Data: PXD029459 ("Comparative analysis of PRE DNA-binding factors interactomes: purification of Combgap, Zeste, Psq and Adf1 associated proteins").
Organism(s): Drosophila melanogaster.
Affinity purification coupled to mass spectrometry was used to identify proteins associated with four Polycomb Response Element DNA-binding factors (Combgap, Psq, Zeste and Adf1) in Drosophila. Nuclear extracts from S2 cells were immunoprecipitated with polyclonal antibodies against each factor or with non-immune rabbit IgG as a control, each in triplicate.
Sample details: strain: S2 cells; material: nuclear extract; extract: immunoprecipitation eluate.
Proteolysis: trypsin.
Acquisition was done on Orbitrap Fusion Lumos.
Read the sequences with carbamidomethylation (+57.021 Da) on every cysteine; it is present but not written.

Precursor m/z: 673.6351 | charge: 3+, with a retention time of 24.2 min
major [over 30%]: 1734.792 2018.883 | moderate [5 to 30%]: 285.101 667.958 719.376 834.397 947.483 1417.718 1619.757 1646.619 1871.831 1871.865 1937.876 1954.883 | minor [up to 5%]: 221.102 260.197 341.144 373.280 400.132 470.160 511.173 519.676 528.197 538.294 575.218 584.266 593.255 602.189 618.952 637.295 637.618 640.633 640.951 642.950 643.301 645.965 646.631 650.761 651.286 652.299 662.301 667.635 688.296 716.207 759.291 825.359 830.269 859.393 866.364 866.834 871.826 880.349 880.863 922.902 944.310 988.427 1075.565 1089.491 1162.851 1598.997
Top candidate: M[+15.9949]HDSDNNNKLDGCELIK
Confidence: almost certain, 99%
Formula: C80H131N25O32S2; Calculated mass: 2017.8833 Da; Share of listed intensity explained: 72%; Backbone bonds with an ion: 12 of 16; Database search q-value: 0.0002
Peak annotations:
* 221.102 = b2-CH4SO
* 260.197 = y2
* 285.101 = b2
* 373.280 = y3
* 400.132 = b3
* 528.197 = b9-NH3++
* 538.294 = y9++
* 593.255 = b10++
* 602.189 = b5
* 650.761 = b11++
* 652.299 = precursor-CH4SO+++
* 667.635 = precursor-H2O+++
* 667.958 = precursor-NH3+++
* 719.376 = y6
* 759.291 = b13++
* 830.269 = b7
* 834.397 = y7
* 859.393 = y15-NH3++
* 871.826 = b15-NH3++
* 880.349 = b15++
* 944.310 = b8
* 947.483 = y8
* 1075.565 = y9
* 1417.718 = y12
* 1619.757 = y14
* 1646.619 = b14
* 1734.792 = y15
* 1871.865 = y16
* 2018.883 = precursor